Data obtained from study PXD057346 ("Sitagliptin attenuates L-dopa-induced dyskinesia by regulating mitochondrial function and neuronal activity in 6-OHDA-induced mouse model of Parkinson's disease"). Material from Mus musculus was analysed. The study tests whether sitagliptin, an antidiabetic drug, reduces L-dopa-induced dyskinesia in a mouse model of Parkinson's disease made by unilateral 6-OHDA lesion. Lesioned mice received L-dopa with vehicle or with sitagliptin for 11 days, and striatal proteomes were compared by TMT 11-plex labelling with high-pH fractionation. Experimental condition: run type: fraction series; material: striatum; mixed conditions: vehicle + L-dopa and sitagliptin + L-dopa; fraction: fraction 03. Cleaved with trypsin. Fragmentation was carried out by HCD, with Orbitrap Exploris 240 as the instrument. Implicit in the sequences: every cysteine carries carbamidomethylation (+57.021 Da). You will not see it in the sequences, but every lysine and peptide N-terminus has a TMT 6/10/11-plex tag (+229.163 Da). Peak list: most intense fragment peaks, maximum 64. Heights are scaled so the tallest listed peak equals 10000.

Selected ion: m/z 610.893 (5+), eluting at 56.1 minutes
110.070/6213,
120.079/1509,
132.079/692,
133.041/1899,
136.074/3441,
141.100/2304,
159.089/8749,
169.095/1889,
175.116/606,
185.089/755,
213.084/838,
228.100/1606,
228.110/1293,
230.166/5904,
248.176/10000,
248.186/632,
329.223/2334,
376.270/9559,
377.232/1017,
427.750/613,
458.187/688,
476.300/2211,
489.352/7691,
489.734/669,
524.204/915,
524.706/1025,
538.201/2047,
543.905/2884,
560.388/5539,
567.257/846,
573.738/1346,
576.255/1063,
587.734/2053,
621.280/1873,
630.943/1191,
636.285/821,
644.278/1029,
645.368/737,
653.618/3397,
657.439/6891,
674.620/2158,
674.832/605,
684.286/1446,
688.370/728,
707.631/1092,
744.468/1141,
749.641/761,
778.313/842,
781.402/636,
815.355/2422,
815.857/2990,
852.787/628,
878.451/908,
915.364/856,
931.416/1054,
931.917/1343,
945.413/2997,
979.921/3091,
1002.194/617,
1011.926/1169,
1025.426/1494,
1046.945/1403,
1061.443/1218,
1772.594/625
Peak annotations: y1 at 376.270, y2 at 489.352, y3 at 560.388, y4 at 657.439, y4^2 at 329.223, y5 at 744.468, b6 at 915.364, b6^2 at 458.187, b7^2 at 538.201, b8^2 at 587.734, b9^2 at 644.278, b12^2 at 815.355, b12^3 at 543.905, b13^3 at 576.255, b14^2 at 945.413, b15^2 at 1025.426, b16^3 at 707.631, internal PA-28 at 141.100, internal PA at 169.095, internal SP at 185.089, internal DP at 213.084, H immonium at 110.070, C(cam) immonium at 133.041, Y immonium at 136.074, W immonium at 159.089, cleaved tag at 230.166, b12^2 isotope at 815.857
Leading candidate: HGSCEDCVLARDPYCAWSPAIK
Match probability: 0.99
Modified residues: only the fixed ones
Chemical formula: C126[13C]8H206N34[15N]2O39S3
Theoretical neutral mass: 3049.4614 Da
Share of listed intensity explained: 62%
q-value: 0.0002
Species: Mus musculus
Measured neutral mass: 3049.429 Da
Order not shown by the fragments: H1-D6, A10-D12